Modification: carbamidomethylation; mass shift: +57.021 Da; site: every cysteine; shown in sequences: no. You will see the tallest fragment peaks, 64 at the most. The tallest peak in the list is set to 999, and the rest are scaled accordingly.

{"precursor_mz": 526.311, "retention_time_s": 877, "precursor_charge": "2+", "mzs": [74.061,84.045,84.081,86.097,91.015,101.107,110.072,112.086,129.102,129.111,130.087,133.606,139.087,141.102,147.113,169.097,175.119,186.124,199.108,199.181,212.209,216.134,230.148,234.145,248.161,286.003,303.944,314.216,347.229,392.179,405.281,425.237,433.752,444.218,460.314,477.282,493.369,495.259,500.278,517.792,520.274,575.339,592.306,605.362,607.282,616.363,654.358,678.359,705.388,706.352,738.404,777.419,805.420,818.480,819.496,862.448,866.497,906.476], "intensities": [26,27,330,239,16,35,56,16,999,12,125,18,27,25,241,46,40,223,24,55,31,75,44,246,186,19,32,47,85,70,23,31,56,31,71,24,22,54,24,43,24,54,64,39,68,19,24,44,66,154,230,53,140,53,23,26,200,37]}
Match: GKKYDIISK
Match probability: 99%
Elemental formula: C48H82N12O14
Taxon: Mus musculus
Observed mass: 1050.607 Da
Peak identities: 84.081 = imm(K-NH3) | 86.097 = imm(L/I) | 101.107 = imm(K) | 129.102 = y1-H2O | 130.087 = y1-NH3 | 147.113 = y1 | 169.097 = b2-NH3 | 186.124 = b2 | 216.134 = y2-H2O | 234.145 = y2 | 314.216 = b3 | 347.229 = y3 | 392.179 = int YDI | 425.237 = y7-NH3(2+) | 433.752 = y7(2+) | 460.314 = y4 | 477.282 = b4 | 517.792 = precursor-NH3(2+) | 520.274 = int KYDI | 575.339 = y5 | 592.306 = b5 | 705.388 = b6 | 738.404 = y6 | 818.480 = b7 | 866.497 = y7

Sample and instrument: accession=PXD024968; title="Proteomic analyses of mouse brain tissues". Sample source (organism): Mus musculus. The study examines brain proteome changes in a creatine transporter (Slc6a8) knockout mouse model of creatine transporter deficiency and the effect of intranasal dodecyl creatine ester treatment. Label-free proteomics was done on cortex, hippocampus, cerebellum, brain stem and muscle from wild-type, vehicle-treated knockout and treated knockout mice (8 per group). This run set holds vehicle-treated knockout and wild-type mice. The peptides come from proteins digested with trypsin. These are HCD spectra acquired on Q Exactive HF.